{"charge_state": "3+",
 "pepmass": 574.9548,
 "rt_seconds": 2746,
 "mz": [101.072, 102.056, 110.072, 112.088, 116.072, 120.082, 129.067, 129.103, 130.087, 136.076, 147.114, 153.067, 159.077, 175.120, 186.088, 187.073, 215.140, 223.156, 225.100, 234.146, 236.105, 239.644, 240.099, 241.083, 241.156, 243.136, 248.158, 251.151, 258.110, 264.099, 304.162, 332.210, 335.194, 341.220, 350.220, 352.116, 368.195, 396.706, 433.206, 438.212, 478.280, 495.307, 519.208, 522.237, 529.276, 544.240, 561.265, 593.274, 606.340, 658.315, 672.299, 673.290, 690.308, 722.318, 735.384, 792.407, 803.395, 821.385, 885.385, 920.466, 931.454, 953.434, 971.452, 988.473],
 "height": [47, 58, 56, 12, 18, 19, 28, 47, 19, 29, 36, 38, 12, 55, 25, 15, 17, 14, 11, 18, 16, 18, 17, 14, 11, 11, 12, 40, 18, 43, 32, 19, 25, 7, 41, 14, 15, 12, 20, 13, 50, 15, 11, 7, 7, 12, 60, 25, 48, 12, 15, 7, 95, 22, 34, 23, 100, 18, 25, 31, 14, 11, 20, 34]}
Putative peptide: HLVQQEGQLEQQ(deam)ER 98%
Modified residues: deamidation on Q12; Elemental formula: C71H115N23O27; Calculated monoisotopic mass: 1721.8333 Da; Explained intensity: 66%; From protein: Involucrin (IVL, P07476); Species: Homo sapiens; Neutral mass: 1721.843 Da; Order not fixed by the main ion series: H1-L2
Marked peaks: 101.07: immonium Q, 102.06: immonium E, 110.07: immonium H, 112.09: immonium R-17, 159.08: internal EG-28, 175.12: y1, 186.09: internal GQ, 187.07: internal EG, 215.14: internal LE-28, 223.16: a2, 239.64: b4^2, 240.10: internal QE-18, 243.14: internal LE, 251.15: b2, 258.11: internal QE, 304.16: y2, 332.21: b3-18, 341.22: internal LVQ, 350.22: b3, 368.20: b6^2, 396.71: b7^2, 433.21: y3, 478.28: b4, 544.24: y4-17, 561.27: y4, 606.34: b5, 672.30: y5-18, 690.31: y5, 735.38: b6, 792.41: b7, 803.40: y6, 920.47: b8, 931.45: y7, 971.45: y8-17, 988.47: y8

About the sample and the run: Taxon: Homo sapiens. Conditions of this sample: material: saliva; clinical group: healthy; fraction: 5. The sample was digested using trypsin. Fragmentation technique: HCD.